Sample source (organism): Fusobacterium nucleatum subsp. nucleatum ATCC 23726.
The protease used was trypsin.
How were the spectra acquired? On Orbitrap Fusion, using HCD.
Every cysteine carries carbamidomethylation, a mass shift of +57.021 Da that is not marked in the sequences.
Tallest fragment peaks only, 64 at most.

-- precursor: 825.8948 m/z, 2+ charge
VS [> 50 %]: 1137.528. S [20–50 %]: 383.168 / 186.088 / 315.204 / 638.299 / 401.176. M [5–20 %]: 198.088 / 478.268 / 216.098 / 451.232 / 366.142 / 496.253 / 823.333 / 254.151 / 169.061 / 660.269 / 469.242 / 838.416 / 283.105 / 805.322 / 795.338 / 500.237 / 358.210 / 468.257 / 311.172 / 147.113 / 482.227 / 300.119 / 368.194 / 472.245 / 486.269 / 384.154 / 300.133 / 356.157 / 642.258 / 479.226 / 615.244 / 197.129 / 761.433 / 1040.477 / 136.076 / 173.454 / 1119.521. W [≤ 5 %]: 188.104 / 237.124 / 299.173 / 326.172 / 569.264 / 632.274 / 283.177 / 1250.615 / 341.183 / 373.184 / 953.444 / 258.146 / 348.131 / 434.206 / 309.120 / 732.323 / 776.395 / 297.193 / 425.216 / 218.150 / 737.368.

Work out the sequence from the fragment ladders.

From precursor m/z 825.8948 and charge 2+, the neutral mass comes to 1649.775 Da.

Here is the y series, read from the C-terminus and starting from water plus a proton (19.018):
y1 147.113: +128.095 = K
y2 218.150: +71.037 = A
y3 315.204: +97.054 = P
y4 478.268: +163.064 = Y
y5 638.299: +160.031 = C(+57.02)
y6 737.368: +99.069 = V
y7 838.416: +101.048 = T
y8 953.444: +115.028 = D
y9 1040.477: +87.033 = S
y10 1137.528: +97.051 = P
y11 1250.615: +113.087 = L/I
Last y ion to MH+: 400.17 = unidentified residues

For the b series, read from the N-terminus and start from a proton (1.007):
b2 186.088: +185.081 = a mass that would fit A + N, or G + Q
b3 300.133: +114.045 = N
b4 401.176: +101.043 = T

From these steps alone: [185.081]NTLPSDTVCYPAK. L = Leu or Ile.

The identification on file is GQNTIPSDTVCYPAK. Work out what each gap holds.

Gap 185.081 -> GQ (185.080)
Peptide mass: 1649.772 Da (calculated).

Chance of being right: 99%
Peak annotations: immonium Y at 136.076; y1 at 147.113; b2-NH3 at 169.061; b2 at 186.088; int. NT-CO at 188.104; int. NT-H2O at 198.088; int. NT at 216.098; y2 at 218.150; b3-NH3 at 283.105; y3-H2O at 297.193; int. PSD at 300.119; b3 at 300.133; y3 at 315.204; a4 at 373.184; b4-H2O at 383.168; b4-NH3 at 384.154; b4 at 401.176; y4 at 478.268; b5-H2O at 496.253; int. PSDTV at 500.237; y10++ at 569.264; y5 at 638.299; int. PSDTVC at 660.269; y6 at 737.368; y7 at 838.416; y8 at 953.444; y9 at 1040.477; y10-H2O at 1119.521; y10 at 1137.528; y11 at 1250.615